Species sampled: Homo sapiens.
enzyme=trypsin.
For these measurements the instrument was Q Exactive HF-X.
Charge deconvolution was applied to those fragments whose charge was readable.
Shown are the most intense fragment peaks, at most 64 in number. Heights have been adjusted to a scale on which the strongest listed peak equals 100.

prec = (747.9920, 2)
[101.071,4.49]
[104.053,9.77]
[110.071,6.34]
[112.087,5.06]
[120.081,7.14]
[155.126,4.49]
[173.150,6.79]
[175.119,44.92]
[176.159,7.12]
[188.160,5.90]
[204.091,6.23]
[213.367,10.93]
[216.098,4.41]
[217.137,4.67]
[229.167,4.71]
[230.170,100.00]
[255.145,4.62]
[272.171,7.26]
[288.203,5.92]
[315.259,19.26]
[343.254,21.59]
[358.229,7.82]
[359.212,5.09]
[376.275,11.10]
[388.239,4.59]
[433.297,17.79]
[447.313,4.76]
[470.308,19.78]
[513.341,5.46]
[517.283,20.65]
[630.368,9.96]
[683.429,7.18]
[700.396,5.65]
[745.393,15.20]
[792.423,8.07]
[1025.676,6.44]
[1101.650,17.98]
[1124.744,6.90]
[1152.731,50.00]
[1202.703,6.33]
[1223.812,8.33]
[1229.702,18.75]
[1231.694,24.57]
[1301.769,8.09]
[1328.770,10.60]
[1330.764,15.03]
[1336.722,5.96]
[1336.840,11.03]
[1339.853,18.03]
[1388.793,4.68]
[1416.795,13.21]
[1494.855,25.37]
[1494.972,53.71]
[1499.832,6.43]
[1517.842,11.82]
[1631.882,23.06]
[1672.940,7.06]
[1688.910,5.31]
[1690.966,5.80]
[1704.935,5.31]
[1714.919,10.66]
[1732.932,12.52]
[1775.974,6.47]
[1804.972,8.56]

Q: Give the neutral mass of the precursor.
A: Computed: 1493.969 Da. Method: (m/z − 1.00728) × 2.

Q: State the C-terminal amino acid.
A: Residue: arginine (R).

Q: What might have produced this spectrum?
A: [+229.1629]-IPLK[+229.1629]DVVPR (98%)

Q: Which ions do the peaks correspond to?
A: 112.087 immonium R-NH3, 175.119 y1, 230.170 intact tag, 255.145 y2-NH3, 272.171 y2, 315.259 a1, 343.254 b1, 447.313 b4-NH3++, 470.308 y4, 513.341 b5++, 683.429 int PLK[+229.1629]D, 1025.676 b5, 1124.744 b6, 1152.731 y8, 1223.812 b7, 1494.972 prec

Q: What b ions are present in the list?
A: b1, b5, b6 and b7.

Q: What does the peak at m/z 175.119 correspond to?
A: Peak at m/z 175.119, assigned y1: the last residue (R), charge 1+.

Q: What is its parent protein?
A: Tyrosine-protein kinase CSK (CSK, P41240), residues 390 to 398.